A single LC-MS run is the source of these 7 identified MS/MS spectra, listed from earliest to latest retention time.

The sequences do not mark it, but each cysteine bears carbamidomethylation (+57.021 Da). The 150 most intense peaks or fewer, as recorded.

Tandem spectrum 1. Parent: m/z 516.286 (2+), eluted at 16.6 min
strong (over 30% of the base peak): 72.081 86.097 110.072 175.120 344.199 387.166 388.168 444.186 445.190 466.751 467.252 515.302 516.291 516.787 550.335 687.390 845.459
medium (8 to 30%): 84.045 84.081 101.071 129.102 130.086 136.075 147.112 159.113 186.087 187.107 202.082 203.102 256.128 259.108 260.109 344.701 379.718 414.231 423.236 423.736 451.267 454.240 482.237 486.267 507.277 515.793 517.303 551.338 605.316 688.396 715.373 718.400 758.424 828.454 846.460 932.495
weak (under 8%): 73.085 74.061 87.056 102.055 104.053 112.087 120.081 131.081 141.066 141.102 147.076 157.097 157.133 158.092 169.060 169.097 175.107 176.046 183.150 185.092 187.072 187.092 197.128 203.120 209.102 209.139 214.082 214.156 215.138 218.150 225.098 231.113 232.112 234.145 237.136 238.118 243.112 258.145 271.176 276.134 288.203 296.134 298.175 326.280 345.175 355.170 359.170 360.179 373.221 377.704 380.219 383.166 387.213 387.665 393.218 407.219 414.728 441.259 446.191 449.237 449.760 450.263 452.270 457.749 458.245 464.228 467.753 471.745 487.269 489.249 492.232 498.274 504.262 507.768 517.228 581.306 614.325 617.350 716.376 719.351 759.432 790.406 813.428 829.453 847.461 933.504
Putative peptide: VSSAHVYLR
Posterior probability: 99%
Modified residues: none
Molecular formula: C46H74N14O13
Theoretical neutral mass: 1030.5560 Da
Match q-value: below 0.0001
Species: Nezara viridula
Order taken from the database: none
Interpreted peaks:
72.081 Imm-V
73.085 Imm-V iso1
86.097 Imm-L/I
110.072 Imm-H
112.087 Imm-R-NH3
136.075 Imm-Y
158.092 y1-NH3
159.113 a2
169.097 b2-H2O
175.120 y1
187.107 b2
209.102 internal AH
209.139 internal HV-CO
237.136 internal HV
256.128 b3-H2O
271.176 y2-NH3
288.203 y2
296.134 internal SAH
344.199 y5++
344.701 y5++ iso1
345.175 b4
379.718 y6++
380.219 y6++ iso1
383.166 internal SSAH
414.231 y7-H2O++
423.236 y7++
423.736 y7++ iso1
451.267 y3
452.270 y3 iso1
454.240 a5
457.749 y8-H2O++
458.245 y8-NH3++
464.228 b5-H2O
466.751 y8++
467.252 y8++ iso1
467.753 y8++ iso2
482.237 b5
507.277 precursor-H2O++
507.768 precursor-NH3++
550.335 y4
551.338 y4 iso1
581.306 b6
687.390 y5
688.396 y5 iso1
758.424 y6
759.432 y6 iso1
845.459 y7
932.495 y8
933.504 y8 iso1
Probably co-isolated: ANQILEESK, charge 2, m/z 516.27; its peaks: y1 147.112, b2 186.087, y2 234.145, y4 492.232, y5 605.316, y6 718.400, y7 846.460

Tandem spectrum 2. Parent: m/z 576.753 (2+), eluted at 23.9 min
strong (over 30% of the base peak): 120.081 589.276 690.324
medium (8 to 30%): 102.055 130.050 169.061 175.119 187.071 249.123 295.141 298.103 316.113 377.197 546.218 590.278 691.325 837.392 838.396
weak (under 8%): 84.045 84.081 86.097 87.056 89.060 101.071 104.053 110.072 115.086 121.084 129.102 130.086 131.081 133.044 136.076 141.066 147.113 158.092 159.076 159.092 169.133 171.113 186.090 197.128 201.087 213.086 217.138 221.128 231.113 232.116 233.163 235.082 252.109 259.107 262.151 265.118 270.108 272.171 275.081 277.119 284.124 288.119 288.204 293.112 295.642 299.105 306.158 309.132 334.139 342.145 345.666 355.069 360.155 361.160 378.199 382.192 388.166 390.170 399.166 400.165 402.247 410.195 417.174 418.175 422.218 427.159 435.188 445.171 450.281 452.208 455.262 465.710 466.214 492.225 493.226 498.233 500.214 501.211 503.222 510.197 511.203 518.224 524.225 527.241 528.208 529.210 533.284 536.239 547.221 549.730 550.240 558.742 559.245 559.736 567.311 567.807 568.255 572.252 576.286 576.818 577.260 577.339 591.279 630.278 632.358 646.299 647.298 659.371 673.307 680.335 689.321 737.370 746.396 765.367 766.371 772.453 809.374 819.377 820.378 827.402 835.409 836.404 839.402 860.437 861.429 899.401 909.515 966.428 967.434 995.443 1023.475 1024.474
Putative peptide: EGEFTPDAMR
Posterior probability: 99%
Modified residues: none
Molecular formula: C48H73N13O18S
Theoretical neutral mass: 1151.4917 Da
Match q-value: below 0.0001
Species: Nezara viridula
Order taken from the database: E1-G2
Interpreted peaks:
84.045 Imm-E-H2O
102.055 a1
104.053 Imm-M
120.081 Imm-F
121.084 Imm-F iso1
158.092 y1-NH3
159.076 a2
169.061 b2-H2O
175.119 y1
187.071 b2
213.086 internal PD
221.128 internal FT-CO
231.113 internal FT-H2O
232.116 internal FT-H2O iso1
249.123 internal FT
259.107 internal EF-H2O
277.119 internal EF
284.124 internal PDA
288.119 a3
295.141 y5++
295.642 y5++ iso1
298.103 b3-H2O
299.105 b3-H2O iso1
306.158 y2
316.113 b3
334.139 internal GEF
345.666 y6++
377.197 y3
378.199 y3 iso1
410.195 y7-H2O++
435.188 internal GEFT
445.171 b4-H2O
492.225 y4
493.226 y4 iso1
503.222 y9-H2O++
546.218 b5-H2O
547.221 b5-H2O iso1
572.252 y5-NH3
589.276 y5
590.278 y5 iso1
591.279 y5 iso2
690.324 y6
691.325 y6 iso1
819.377 y7-H2O
820.378 y7-H2O iso1
837.392 y7
838.396 y7 iso1
839.402 y7 iso2
966.428 y8
967.434 y8 iso1

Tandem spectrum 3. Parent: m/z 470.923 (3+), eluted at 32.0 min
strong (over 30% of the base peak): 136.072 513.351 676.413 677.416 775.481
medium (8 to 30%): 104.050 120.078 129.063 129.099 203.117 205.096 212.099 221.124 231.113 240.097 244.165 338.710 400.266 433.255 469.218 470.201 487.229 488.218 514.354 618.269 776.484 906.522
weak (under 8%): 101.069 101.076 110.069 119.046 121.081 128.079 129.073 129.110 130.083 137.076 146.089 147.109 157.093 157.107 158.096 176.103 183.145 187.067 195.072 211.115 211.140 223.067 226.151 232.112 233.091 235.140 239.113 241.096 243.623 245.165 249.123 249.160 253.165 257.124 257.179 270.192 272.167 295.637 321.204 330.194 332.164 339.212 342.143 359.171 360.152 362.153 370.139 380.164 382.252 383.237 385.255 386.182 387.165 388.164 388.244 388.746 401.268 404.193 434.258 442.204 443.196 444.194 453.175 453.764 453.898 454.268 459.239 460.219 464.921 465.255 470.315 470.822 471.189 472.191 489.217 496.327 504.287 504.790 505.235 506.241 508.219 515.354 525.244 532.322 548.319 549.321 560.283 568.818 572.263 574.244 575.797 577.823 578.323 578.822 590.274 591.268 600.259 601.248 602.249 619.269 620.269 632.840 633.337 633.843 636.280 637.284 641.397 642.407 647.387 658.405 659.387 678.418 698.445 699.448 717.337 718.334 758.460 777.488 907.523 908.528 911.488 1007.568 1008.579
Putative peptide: QQFTMVYLRPK
Posterior probability: 99%
Modified residues: none
Molecular formula: C65H103N17O16S
Theoretical neutral mass: 1409.7489 Da
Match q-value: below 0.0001
Species: Nezara viridula
Order taken from the database: P10-K11
Interpreted peaks:
104.050 Imm-M
231.113 internal FT-H2O
239.113 b2-H2O
240.097 b2-NH3
244.165 y2
249.123 internal FT
257.124 b2
257.179 y4++
270.192 internal LR
330.194 y5-NH3++
332.164 internal TMV
338.710 y5++
339.212 y5++ iso1
362.153 internal FTM-H2O
380.164 internal FTM
382.252 y3-H2O
383.237 y3-NH3
386.182 b3-H2O
387.165 b3-NH3
388.244 y6++
388.746 y6++ iso1
400.266 y3
401.268 y3 iso1
404.193 b3
433.255 internal YLR
434.258 internal YLR iso1
453.764 y7++
454.268 y7++ iso1
464.921 precursor-H2O+++
465.255 precursor-H2O+++ iso1
487.229 b4-H2O
488.218 b4-NH3
489.217 b4-NH3 iso1
496.327 y4-NH3
504.287 y8++
504.790 y8++ iso1
505.235 b4
506.241 b4 iso1
508.219 internal QFTM
513.351 y4
514.354 y4 iso1
515.354 y4 iso2
532.322 internal VYLR
568.818 y9-H2O++
577.823 y9++
578.323 y9++ iso1
578.822 y9++ iso2
618.269 b5-H2O
619.269 b5-H2O iso1
620.269 b5-H2O iso2
633.337 y10-NH3++
633.843 y10-NH3++ iso1
636.280 b5
637.284 b5 iso1
659.387 y5-NH3
676.413 y5
677.416 y5 iso1
678.418 y5 iso2
717.337 b6-H2O
718.334 b6-H2O iso1
758.460 y6-NH3
775.481 y6
776.484 y6 iso1
777.488 y6 iso2
906.522 y7
907.523 y7 iso1
908.528 y7 iso2
1007.568 y8
1008.579 y8 iso1

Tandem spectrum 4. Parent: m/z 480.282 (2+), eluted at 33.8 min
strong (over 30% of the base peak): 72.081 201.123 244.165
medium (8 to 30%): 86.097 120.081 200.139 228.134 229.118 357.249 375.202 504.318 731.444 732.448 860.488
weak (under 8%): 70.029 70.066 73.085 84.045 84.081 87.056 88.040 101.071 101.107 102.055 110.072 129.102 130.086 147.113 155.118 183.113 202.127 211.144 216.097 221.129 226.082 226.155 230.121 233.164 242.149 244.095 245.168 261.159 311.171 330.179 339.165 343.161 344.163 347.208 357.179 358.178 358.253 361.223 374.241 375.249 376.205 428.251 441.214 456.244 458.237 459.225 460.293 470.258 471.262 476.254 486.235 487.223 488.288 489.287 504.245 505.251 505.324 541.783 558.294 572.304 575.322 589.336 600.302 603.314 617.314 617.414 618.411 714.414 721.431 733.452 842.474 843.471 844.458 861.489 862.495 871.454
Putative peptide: VENLFLPK
Posterior probability: 99%
Modified residues: none
Molecular formula: C46H74N10O12
Theoretical neutral mass: 958.5488 Da
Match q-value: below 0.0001
Species: Nezara viridula
Order taken from the database: none
Interpreted peaks:
70.066 Imm-P
72.081 Imm-V
73.085 Imm-V iso1
84.045 Imm-E-H2O
84.081 Imm-K-NH3
86.097 Imm-L/I
87.056 Imm-N
101.107 Imm-K
102.055 Imm-E
120.081 Imm-F
129.102 y1-H2O
130.086 y1-NH3
147.113 y1
200.139 internal NL-CO
201.123 a2
202.127 a2 iso1
211.144 internal LP
216.097 internal EN-CO
226.082 internal EN-H2O
226.155 y2-H2O
228.134 internal NL
229.118 b2
230.121 b2 iso1
233.164 internal LF-CO
244.095 internal EN
244.165 y2
245.168 y2 iso1
261.159 internal LF
339.165 internal ENL-H2O
343.161 b3
344.163 b3 iso1
357.179 internal ENL
357.249 y3
358.253 y3 iso1
374.241 internal LFL
375.202 internal NLF
376.205 internal NLF iso1
428.251 a4
456.244 b4
488.288 internal NLFL
489.287 internal NLFL iso1
504.245 internal ENLF
504.318 y4
505.251 internal ENLF iso1
505.324 y4 iso1
575.322 a5
603.314 b5
714.414 y6-NH3
731.444 y6
732.448 y6 iso1
733.452 y6 iso2
842.474 y7-H2O
860.488 y7
861.489 y7 iso1
862.495 y7 iso2

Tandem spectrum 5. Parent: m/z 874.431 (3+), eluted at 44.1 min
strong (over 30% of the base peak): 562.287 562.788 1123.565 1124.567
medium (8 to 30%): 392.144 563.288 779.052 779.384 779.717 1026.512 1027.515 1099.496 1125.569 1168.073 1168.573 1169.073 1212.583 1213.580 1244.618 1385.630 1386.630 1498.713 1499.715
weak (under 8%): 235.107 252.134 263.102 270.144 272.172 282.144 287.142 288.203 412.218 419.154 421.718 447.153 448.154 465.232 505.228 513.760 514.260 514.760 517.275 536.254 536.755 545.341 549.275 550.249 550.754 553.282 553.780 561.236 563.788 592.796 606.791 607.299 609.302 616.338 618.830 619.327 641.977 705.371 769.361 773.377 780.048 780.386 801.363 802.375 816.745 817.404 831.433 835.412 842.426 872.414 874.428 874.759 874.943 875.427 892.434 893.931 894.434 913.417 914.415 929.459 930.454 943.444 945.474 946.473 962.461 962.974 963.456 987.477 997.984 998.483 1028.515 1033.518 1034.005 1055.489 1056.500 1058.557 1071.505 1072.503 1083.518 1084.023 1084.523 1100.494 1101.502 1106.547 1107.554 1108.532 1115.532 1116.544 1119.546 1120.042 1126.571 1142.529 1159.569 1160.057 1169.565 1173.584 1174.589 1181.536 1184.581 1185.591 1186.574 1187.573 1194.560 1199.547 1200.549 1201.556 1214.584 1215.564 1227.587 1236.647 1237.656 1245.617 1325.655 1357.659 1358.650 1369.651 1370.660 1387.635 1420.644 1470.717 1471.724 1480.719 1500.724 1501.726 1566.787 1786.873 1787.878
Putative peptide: (+42.01)-MIPATAAHGYSGWIPPSHCVGTLR
Posterior probability: 99%
Modified residues: acetylation on the N-terminus
Molecular formula: C117H177N33O32S2
Theoretical neutral mass: 2620.2679 Da
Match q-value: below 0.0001
Species: Nezara viridula
Order taken from the database: A4-A6, V20-T22, L23-R24
Interpreted peaks:
252.134 internal PAT-H2O
270.144 internal PAT
282.144 internal PPS
287.142 b2
288.203 y2
412.218 internal PATAA
421.718 y7++
465.232 y8++
513.760 y9++
514.260 y9++ iso1
514.760 y9++ iso2
545.341 y5
549.275 internal PATAAH
553.282 y10-H2O++
553.780 y10-H2O++ iso1
562.287 y10++
562.788 y10++ iso1
563.288 y10++ iso2
563.788 y10++ iso3
609.302 b6-H2O
618.830 y11++
619.327 y11++ iso1
705.371 y6
779.052 y22+++
779.384 y22+++ iso1
779.717 y22+++ iso2
780.048 y22+++ iso3
816.745 y23+++
835.412 b8
842.426 y7
874.428 precursor+++
874.759 precursor+++ iso1
892.434 b9
893.931 y16++
894.434 y16++ iso1
929.459 y8
962.461 y17++
997.984 y18++
998.483 y18++ iso1
1026.512 y9
1027.515 y9 iso1
1028.515 y9 iso2
1055.489 b10
1056.500 b10 iso1
1106.547 y10-NH3
1107.554 y10-NH3 iso1
1119.546 y21++
1120.042 y21++ iso1
1123.565 y10
1124.567 y10 iso1
1125.569 y10 iso2
1126.571 y10 iso3
1142.529 b11
1159.569 y22-NH3++
1168.073 y22++
1168.573 y22++ iso1
1169.073 y22++ iso2
1169.565 y22++ iso3
1181.536 b12-H2O
1199.547 b12
1200.549 b12 iso1
1201.556 b12 iso2
1236.647 y11
1237.656 y11 iso1
1385.630 b13
1386.630 b13 iso1
1387.635 b13 iso2
1470.717 a14
1471.724 a14 iso1
1498.713 b14
1499.715 b14 iso1
1500.724 b14 iso2
1501.726 b14 iso3
1566.787 y14
1786.873 y16
1787.878 y16 iso1

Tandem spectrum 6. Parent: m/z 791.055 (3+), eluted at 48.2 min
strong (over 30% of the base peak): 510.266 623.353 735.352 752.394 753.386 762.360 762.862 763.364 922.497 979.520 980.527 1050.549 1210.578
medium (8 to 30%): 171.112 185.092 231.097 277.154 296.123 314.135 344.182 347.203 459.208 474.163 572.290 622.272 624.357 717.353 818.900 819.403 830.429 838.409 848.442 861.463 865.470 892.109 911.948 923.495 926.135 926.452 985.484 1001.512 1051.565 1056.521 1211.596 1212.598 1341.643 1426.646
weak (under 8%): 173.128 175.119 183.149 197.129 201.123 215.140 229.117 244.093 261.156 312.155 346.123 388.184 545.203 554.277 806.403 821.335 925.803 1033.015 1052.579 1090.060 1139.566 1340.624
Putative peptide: LDTELYLPSECAGGIELYTAR
Posterior probability: 99%
Modified residues: only the fixed ones
Molecular formula: C104H163N25O36S
Theoretical neutral mass: 2370.1413 Da
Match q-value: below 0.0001
Species: Nezara viridula
Order taken from the database: L1-D2, T3-E4, S9-E10, T19-A20
Interpreted peaks:
171.112 internal GI
175.119 y1
185.092 internal PS
201.123 a2
229.117 b2
231.097 internal TE
277.154 internal LY
296.123 internal PSE-H2O
312.155 b3-H2O
314.135 internal PSE
344.182 internal TEL
346.123 internal DTE
347.203 y3
459.208 b4
474.163 internal PSEC
510.266 y4
545.203 internal PSECA
554.277 b5-H2O
572.290 b5
623.353 y5
624.357 y5 iso1
717.353 b6-H2O
735.352 b6
752.394 y6
762.360 y14++
762.862 y14++ iso1
763.364 y14++ iso2
818.900 y15++
819.403 y15++ iso1
830.429 b7-H2O
848.442 b7
865.470 y7
922.497 y8
923.495 y8 iso1
979.520 y9
980.527 y9 iso1
1050.549 y10
1210.578 y11
1426.646 y13

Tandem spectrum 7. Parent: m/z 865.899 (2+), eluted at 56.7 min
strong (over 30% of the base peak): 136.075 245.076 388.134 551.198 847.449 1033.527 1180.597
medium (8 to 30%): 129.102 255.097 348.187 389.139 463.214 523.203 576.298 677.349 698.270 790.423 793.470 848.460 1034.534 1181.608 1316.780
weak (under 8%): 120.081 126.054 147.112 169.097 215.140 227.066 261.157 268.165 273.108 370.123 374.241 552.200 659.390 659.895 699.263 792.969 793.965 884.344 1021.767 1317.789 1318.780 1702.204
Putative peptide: (+42.01)-TEDYFWGLTLDSNK
Posterior probability: 99%
Modified residues: acetylation on the N-terminus
Molecular formula: C79H111N17O27
Theoretical neutral mass: 1729.7835 Da
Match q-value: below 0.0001
Species: Nezara viridula
Order taken from the database: T1-E2
Interpreted peaks:
120.081 Imm-F
129.102 y1-H2O
136.075 Imm-Y
147.112 y1
215.140 internal LT
227.066 internal ED-H2O
245.076 internal ED
255.097 b2-H2O
261.157 y2
273.108 b2
348.187 y3
370.123 b3-H2O
388.134 b3
389.139 b3 iso1
463.214 y4
523.203 a4
551.198 b4
552.200 b4 iso1
576.298 y5
677.349 y6
698.270 b5
790.423 y7
847.449 y8
848.460 y8 iso1
884.344 b6
1033.527 y9
1034.534 y9 iso1
1180.597 y10
1181.608 y10 iso1

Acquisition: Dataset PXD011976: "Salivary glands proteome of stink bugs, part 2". Organism: Nezara viridula. The proteins had been digested by trypsin. What were the spectra measured on? Q Exactive Plus.